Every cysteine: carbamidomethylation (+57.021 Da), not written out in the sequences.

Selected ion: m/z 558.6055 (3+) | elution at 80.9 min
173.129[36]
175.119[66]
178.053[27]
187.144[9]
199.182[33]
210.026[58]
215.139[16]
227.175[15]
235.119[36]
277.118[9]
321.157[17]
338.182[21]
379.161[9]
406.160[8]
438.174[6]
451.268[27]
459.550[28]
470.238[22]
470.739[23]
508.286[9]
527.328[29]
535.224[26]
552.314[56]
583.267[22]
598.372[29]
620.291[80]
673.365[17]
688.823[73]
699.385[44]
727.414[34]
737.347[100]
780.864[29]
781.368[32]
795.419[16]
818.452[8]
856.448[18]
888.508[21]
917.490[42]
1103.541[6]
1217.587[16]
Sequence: LSPHNADFAFTLYR and a sodium ion in place of a proton (+21.982 Da), position not fixed by the fragments, 90%
From protein: Alpha-1-antitrypsin homolog (LOC106608112, A0A1S3SAE4)
Protein positions: 59-72
Precursor neutral mass: 1672.795 Da
Peak labels: 175.119 [y1], 338.182 [y2], 451.268 [y3], 552.314 [y4], 699.385 [y5], 917.490 [y7], 620.291 [y10^2], 688.823 [y11^2], 459.550 [y11^3], 737.347 [y12^2], 780.864 [y13^2], 379.161 [b7^2], 321.157 [y2-17], 173.129 [a2], 187.144 [int TL-28], 215.139 [int TL], 235.119 [int PH], 781.368 [y13^2 isotope]

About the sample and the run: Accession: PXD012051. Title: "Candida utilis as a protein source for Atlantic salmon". The sample material stems from Salmo salar. enzyme=trypsin. The experiment used Q Exactive as its mass spectrometer.